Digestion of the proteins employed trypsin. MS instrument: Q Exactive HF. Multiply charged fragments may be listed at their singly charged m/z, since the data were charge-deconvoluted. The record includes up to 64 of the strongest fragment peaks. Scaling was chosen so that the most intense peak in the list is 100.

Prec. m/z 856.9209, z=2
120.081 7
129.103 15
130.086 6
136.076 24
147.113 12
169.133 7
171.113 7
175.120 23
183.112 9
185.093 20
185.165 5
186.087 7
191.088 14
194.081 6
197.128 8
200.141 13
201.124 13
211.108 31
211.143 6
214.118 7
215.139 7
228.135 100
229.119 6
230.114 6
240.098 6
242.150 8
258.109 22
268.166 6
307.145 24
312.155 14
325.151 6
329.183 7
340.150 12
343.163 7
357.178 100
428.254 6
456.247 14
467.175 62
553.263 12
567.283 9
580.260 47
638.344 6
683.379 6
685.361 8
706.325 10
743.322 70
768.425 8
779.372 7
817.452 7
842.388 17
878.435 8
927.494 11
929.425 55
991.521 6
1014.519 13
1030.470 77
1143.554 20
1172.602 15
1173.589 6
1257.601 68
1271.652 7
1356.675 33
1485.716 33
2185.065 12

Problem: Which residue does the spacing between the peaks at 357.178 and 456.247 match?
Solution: A gap of 99.069 fits valine (V), residue mass 99.068.

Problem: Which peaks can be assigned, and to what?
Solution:
| m/z | ion |
|---|---|
| 147.113 | y(1) |
| 307.145 | y(2) |
| 467.175 | y(3) |
| 580.260 | y(4) |
| 743.322 | y(5) |
| 842.388 | y(6) |
| 929.425 | y(7) |
| 1030.470 | y(8) |
| 1143.554 | y(9) |
| 1257.601 | y(10) |
| 1356.675 | y(11) |
| 1485.716 | y(12) |
| 228.135 | b(2) |
| 357.178 | b(3) |
| 456.247 | b(4) |
| 683.379 | b(6) |
| 129.103 | y(1)-H2O |
| 130.086 | y(1)-NH3 |
| 211.108 | b(2)-NH3 |
| 340.150 | b(3)-NH3 |
| 553.263 | b(5)-NH3 |
| 200.141 | a(2) |
| 329.183 | a(3) |
| 428.254 | a(4) |
| 197.128 | int LT-H2O |
| 201.124 | int EV-CO |
| 214.118 | int VN |
| 215.139 | int LT |
| 229.119 | int EV |
| 230.114 | int QE-CO |
| 240.098 | int QE-H2O |
| 258.109 | int QE |
| 325.151 | int EVN-H2O |
| 343.163 | int EVN |
| 136.076 | Imm-Y |

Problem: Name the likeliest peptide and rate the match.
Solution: VQEVNLTSVYLC(+57.02)C(+57.02)K
Estimated probability: 0.99
Runners-up: none close

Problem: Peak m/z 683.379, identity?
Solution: m/z 683.379 is due to b(6), that is, the first 6 residues (VQEVNL), charge 1+.

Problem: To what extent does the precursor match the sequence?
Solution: Since the calculated m/z is 856.9209, the error works out to 0.0 ppm.

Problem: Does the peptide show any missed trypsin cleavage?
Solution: No.

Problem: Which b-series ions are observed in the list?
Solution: b2, b3, b4 and b6.